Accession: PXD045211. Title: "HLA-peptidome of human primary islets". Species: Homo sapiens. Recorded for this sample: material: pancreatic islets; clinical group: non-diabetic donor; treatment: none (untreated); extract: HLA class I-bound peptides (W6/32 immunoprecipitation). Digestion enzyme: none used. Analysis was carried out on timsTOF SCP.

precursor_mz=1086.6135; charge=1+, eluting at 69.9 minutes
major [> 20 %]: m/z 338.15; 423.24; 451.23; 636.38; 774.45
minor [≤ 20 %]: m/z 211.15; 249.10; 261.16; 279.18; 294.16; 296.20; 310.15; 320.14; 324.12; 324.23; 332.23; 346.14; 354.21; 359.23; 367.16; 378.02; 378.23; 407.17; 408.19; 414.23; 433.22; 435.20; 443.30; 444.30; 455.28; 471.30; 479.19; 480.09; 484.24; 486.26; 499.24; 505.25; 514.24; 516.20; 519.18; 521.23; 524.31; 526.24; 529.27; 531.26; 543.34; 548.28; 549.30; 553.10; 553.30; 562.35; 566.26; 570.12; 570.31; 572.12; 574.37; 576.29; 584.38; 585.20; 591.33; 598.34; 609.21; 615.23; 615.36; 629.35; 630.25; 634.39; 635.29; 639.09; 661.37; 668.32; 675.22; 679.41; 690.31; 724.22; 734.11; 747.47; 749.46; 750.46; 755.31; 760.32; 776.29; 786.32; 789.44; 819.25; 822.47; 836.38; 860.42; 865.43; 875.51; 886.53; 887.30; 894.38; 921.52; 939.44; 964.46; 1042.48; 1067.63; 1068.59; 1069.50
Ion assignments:
y5 636.38
y6 749.46
y7 886.53
b3 338.15
b4 451.23
b5 548.28
b6 661.37
b7 774.45
b8 921.52
b4-H2O 433.22
a3 310.15
a4 423.24
prec-H2O 1068.59
int(IP) 211.15
int(LF) 261.16
int(IPL) 324.23
int(PLLF) 471.30
b5 13C 549.30
Peptide call: AEHIPLLFF
Confidence in the match: confident, 99%
Alternative assignments: n/a
Mods: none | Error: +14.0 ppm | Backbone bonds with an ion: 7 of 8 | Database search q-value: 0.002 | From protein: All-trans-retinol 13,14-reductase (RETSAT, Q6NUM9) | Location: 432-440 | Taxon: Homo sapiens | Order not shown by the fragments: A1-E2